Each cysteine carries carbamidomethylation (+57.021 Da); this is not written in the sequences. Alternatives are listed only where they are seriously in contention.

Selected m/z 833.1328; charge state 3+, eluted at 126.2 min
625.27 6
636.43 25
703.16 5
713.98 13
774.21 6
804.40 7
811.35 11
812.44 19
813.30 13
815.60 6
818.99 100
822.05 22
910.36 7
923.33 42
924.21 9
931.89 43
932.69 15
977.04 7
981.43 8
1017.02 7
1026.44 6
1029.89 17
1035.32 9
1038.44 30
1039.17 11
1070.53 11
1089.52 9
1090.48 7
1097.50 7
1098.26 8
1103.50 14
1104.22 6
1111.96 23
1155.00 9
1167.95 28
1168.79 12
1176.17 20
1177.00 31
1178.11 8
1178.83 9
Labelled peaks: no ion series assigned
Possible identities: unknown
Observed mass: 2496.377 Da

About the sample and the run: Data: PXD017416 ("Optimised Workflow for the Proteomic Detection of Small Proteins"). The sample analysed here came from Bacillus subtilis subsp. subtilis str. 168. Sample details: strain: 168 trp+; material: cells; extract: Lys-C digest; method: LTQ Orbitrap Elite, CID. Fragmentation = CID. Fragment tolerance: 0.5 m/z.